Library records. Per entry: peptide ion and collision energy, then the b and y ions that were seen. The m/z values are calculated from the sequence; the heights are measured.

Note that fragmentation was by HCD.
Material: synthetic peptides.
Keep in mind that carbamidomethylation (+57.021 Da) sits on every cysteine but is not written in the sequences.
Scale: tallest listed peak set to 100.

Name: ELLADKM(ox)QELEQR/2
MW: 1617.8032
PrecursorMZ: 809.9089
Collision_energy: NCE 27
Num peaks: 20
175.1190 16 y1
243.1339 71 b2
303.1775 79 y2
356.2180 44 b3
427.2551 9 b4
432.2201 19 y3
539.2715 57 y8++
542.2820 16 b5
545.3042 38 y4
596.7850 14 y9++
632.3035 91 y10++
670.3770 15 b6
674.3468 15 y5
688.8456 100 y11++
745.3876 57 y12++
802.4053 53 y6
949.4407 54 y7
1077.5358 53 y8
1192.5626 52 y9
1263.5997 31 y10

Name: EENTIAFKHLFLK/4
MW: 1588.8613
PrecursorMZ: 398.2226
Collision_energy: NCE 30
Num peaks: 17
147.1128 56 y1
259.0925 7 b2
260.1969 26 y2
329.2078 11 y5++
335.2078 5 y8+++
373.1354 5 b3
393.2552 19 y6++
407.2653 32 y3
466.7895 39 y7++
474.1831 9 b4
502.3080 100 y8++
520.3494 27 y4
558.8500 11 y9++
657.4083 60 y5
785.5032 24 y6
932.5717 7 y7
1003.6088 3 y8

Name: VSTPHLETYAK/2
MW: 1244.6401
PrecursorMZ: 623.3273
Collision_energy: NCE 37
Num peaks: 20
147.1128 57 y1
187.1077 22 b2
218.1499 43 y2
381.2133 17 y3
431.2269 100 y7++
479.7533 69 y8++
482.2609 29 y4
522.2671 10 b5
530.2771 4 y9++
573.7931 3 y10++
611.3035 43 y5
635.3511 6 b6
724.3876 90 y6
764.3937 8 b7
861.4465 49 y7
865.4414 8 b8
958.4993 63 y8
1028.5048 3 b9
1059.5470 6 y9
1146.5790 7 y10

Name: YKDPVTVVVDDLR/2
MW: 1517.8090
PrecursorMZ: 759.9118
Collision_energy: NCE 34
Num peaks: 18
175.1190 13 y1
288.2030 63 y2
292.1656 21 b2
403.2299 16 y3
407.1925 35 b3
518.2569 4 y4
556.8192 1 y10++
603.3137 1 b5
617.3253 10 y5
678.3801 3 y12++
704.3614 1 b6
716.3937 22 y6
803.4298 1 b7
815.4622 18 y7
916.5098 38 y8
1015.5782 10 y9
1112.6310 100 y10
1227.6580 43 y11

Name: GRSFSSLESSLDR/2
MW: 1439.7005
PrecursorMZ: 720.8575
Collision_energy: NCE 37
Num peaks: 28
175.1190 100 y1
214.1299 18 b2
290.1459 6 y2
301.1619 6 b3
311.6508 1 b6++
368.1928 3 b7++
403.2299 3 y3
432.7141 3 b8++
448.2303 3 b4
476.2302 2 b9++
490.2620 7 y4
535.2623 4 b5
576.2882 1 b11++
577.2940 35 y5
622.2944 10 b6
692.3468 2 y12++
706.3366 28 y6
735.3784 13 b7
819.4207 14 y7
864.4210 22 b8
906.4527 22 y8
951.4531 6 b9
993.4847 33 y9
1038.4851 11 b10
1140.5531 12 y10
1151.5691 4 b11
1227.5852 23 y11
1266.5961 30 b12

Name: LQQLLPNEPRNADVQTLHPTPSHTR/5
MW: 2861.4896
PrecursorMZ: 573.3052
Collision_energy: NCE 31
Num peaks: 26
175.1190 8 y1
242.1499 55 b2
276.1666 3 y2
299.1588 5 y5++
370.2085 25 b3
398.2090 13 y7++
413.2256 4 y3
466.7385 19 y8++
483.2926 12 b4
500.2576 4 y4
520.6024 3 y14+++
523.2805 4 y9++
573.8044 47 y10++
597.3104 22 y5
643.0013 30 y17+++
686.0155 7 y18+++
687.3679 8 y12++
687.8781 7 b12++
698.3580 7 y6
724.0298 18 y19+++
744.8813 5 y13++
756.3807 100 y20+++
780.3999 8 y14++
794.0754 16 y21+++
795.4108 65 y7
932.4697 11 y8

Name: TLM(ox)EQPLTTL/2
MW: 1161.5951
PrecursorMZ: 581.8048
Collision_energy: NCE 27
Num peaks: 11
132.1019 36 y1
215.1390 45 b2
233.1496 100 y2
334.1973 20 y3
362.1744 14 b3
491.2170 10 b4
544.3341 63 y5
619.2756 69 b5
716.3284 13 b6
829.4124 27 b7
930.4601 34 b8

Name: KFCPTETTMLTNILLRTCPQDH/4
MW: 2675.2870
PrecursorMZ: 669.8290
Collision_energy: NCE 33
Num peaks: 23
156.0768 100 y1
248.6112 1 y4++
271.1037 8 y2
276.1707 1 b2
436.2013 3 b3
457.2009 1 y7++
496.2150 5 y4
513.7429 3 y8++
570.2849 6 y9++
571.2921 1 y14+++
626.8270 3 y10++
634.3018 2 b5
683.8484 6 y11++
734.3723 14 y12++
763.3444 4 b6
790.9143 13 y13++
856.4346 6 y14++
864.3920 1 b7
882.4572 2 b15++
913.3945 5 y7
965.4397 3 b8
1139.5626 1 y9
1139.5732 1 b19++

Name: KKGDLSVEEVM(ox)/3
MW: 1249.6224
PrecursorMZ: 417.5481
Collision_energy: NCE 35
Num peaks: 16
129.1022 53 b2++
166.0532 100 y1
215.1264 2 b4++
257.1972 5 b2
265.1216 14 y2
271.6685 1 b5++
315.1845 2 b6++
364.7187 2 b7++
429.2400 13 b8++
429.2456 13 b4
493.7613 5 b9++
542.3297 7 b5
629.3617 12 b6
728.4301 8 b7
857.4727 9 b8
986.5153 9 b9

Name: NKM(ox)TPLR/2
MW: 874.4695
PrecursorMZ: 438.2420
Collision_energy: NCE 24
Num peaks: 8
175.1190 25 y1
243.1452 23 b2
381.2206 66 y6++
385.2558 18 y3
390.1806 7 b3
486.3035 41 y4
633.3389 100 y5
761.4338 11 y6

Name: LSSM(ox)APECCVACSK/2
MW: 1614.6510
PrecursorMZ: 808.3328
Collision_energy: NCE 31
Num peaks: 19
147.1128 4 y1
201.1234 3 b2
234.1448 9 y2
288.1554 3 b3
394.1755 11 y3
435.1908 4 b4
465.2126 16 y4
506.2279 7 b5
555.7225 24 y9++
564.2810 4 y5
591.2410 10 y10++
664.7587 3 y11++
708.2747 3 y12++
724.3116 5 y6
884.3423 10 y7
1013.3849 6 y8
1110.4376 100 y9
1181.4747 32 y10
1328.5101 3 y11

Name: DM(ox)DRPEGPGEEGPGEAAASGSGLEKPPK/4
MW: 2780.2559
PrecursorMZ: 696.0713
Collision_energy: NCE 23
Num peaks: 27
147.1128 7 y1
341.2183 17 y3
380.6501 9 b6++
409.1609 12 b7++
457.6873 7 b8++
486.1980 12 b9++
499.2632 28 y16+++
500.2771 7 y10++
518.2704 30 y17+++
534.1977 34 b4
535.7957 7 y11++
550.7193 23 b10++
606.8328 10 y13++
615.2406 22 b11++
643.7513 8 b12++
655.6569 92 y21+++
674.6640 69 y22+++
748.3912 77 y16++
760.2930 51 b6
776.9019 100 y17++
817.3145 62 b7
840.4052 13 y26+++
841.4232 67 y18++
905.9445 27 y19++
934.4553 18 y20++
982.9816 12 y21++
1011.4924 10 y22++

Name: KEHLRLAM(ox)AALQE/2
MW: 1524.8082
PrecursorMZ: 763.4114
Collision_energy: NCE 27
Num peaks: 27
148.0604 3 y1
258.1448 2 b2
276.1190 38 y2
389.2031 16 y3
395.2037 4 b3
424.7587 1 b7++
460.2402 4 y4
498.2764 5 b8++
508.2878 5 b4
531.2773 5 y5
533.7949 22 b9++
569.3135 96 b10++
625.8555 86 b11++
634.8427 15 y11++
664.3889 6 b5
678.3127 3 y6
689.8848 100 b12++
699.3639 5 y12++
777.4730 5 b6
848.5101 11 b7
995.5455 7 b8
1018.5350 4 y9
1066.5826 8 b9
1131.6190 4 y10
1137.6198 25 b10
1250.7037 30 b11
1268.6780 4 y11